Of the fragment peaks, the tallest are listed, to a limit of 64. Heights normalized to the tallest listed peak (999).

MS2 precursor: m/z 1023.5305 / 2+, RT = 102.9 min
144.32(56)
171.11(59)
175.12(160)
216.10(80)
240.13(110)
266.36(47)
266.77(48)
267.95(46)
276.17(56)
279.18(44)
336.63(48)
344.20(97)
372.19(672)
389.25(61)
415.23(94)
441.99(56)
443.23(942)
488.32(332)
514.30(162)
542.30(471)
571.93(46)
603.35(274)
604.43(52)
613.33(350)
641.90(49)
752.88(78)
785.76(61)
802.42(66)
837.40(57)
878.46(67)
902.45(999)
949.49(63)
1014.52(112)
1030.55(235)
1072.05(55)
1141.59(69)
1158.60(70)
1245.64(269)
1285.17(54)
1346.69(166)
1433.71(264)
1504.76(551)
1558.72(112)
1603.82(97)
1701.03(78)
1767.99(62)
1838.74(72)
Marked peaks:
175.12 y1 +R
276.17 y2 +T
389.25 y3 +L
488.32 y4 +V
603.35 y5 +D
902.45 y8 +PSD
1030.55 y9 +K
1158.60 y10 +Q
1245.64 y11 +S
1346.69 y12 +T
1433.71 y13 +S
1504.76 y14 +A
752.88 y14²⁺
1603.82 y15 +V
802.42 y15²⁺
372.19 b3 +[Gln->pyro-Glu]-QFL
443.23 b4 +A
542.30 b5 +V
613.33 b6 +A
1558.72 b15
1141.59 y10-NH3
344.20 a3
415.23 a4
514.30 a5
1014.52 precursor-H2O²⁺
171.11 int. AV
216.10 int. SQ
Peptide: [Gln->pyro-Glu]-QFLAVASTSQKPSDDVLTR (99%)
PTMs: cyclisation to pyroglutamate on the N-terminus; Elemental formula: C89H144N24O31; Calculated mass: 2045.0429 Da; Precursor error: +1.7 ppm; Bond coverage: 14 of 18; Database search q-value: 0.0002; Protein: CAP, adenylate cyclase-associated protein 1 (yeast) (CAP1, A0A671UB66); Order not shown by the fragments: Q1-L3, P12-D14

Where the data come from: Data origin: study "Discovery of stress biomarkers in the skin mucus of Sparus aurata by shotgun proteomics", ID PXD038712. Organism of origin: Sparus aurata. Recorded for this sample: material: skin mucus; treatment: hypoxia. enzyme=trypsin. Spectrometer: Q Exactive.